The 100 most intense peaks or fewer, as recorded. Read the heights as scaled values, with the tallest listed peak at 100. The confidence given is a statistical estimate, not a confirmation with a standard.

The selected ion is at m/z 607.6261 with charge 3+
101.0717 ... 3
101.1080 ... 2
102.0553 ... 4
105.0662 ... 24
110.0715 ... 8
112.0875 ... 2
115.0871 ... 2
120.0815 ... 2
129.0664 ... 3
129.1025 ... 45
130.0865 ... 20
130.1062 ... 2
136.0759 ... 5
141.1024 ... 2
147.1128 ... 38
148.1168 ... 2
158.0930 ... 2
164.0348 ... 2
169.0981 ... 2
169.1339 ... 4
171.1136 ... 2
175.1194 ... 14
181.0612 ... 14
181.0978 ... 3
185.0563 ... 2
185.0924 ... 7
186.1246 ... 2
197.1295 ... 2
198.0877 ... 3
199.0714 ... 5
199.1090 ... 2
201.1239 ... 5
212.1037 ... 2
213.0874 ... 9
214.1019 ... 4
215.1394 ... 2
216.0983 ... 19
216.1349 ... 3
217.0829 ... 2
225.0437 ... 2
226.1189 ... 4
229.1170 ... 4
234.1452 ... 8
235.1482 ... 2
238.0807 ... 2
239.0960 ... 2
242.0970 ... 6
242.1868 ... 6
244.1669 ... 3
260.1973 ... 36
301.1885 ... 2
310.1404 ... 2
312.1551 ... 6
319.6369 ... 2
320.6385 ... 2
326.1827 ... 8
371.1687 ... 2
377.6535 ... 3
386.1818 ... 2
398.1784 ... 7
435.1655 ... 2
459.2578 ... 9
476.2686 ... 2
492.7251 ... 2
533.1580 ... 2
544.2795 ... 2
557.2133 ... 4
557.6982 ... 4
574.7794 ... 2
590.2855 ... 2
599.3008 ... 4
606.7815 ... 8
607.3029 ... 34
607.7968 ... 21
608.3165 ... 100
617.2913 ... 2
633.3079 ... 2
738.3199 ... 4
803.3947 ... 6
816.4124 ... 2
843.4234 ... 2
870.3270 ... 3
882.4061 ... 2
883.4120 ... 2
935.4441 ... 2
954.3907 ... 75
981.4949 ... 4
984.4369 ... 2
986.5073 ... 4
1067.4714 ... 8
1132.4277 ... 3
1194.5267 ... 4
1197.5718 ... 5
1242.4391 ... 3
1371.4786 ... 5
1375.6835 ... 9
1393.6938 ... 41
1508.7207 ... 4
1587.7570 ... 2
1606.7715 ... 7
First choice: SQPDPVDTPTSSKPQSK and a sodium ion in place of a proton (+21.982 Da), position not fixed by the fragments
Certainty: 0.40
Measured neutral mass: 1819.856 Da
Peak labels: 101.0717 (Imm-Q); 101.1080 (Imm-K); 129.1025 (y1-H2O+); 130.0865 (y1-NH3+); 130.1062 (y1-H2O+ iso1); 147.1128 (y1+); 148.1168 (y1+ iso1); 198.0877 (b2-H2O+); 199.0714 (b2-NH3+); 216.0983 (b2+); 216.1349 (y2-H2O+); 234.1452 (y2+); 235.1482 (y2+ iso1); 310.1404 (internal PDP); 312.1551 (internal DPV); 459.2578 (y4+); 590.2855 (y11-H2O++); 803.3947 (y15++); 1197.5718 (y11+); 1375.6835 (y13-H2O+); 1393.6938 (y13+); 1508.7207 (y14+)

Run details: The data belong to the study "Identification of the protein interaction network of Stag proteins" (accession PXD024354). Source species: Homo sapiens. Enzymatic digestion was performed using trypsin. Instrument = Q Exactive. Fragments with a clear isotope pattern were recalculated as singly charged ions.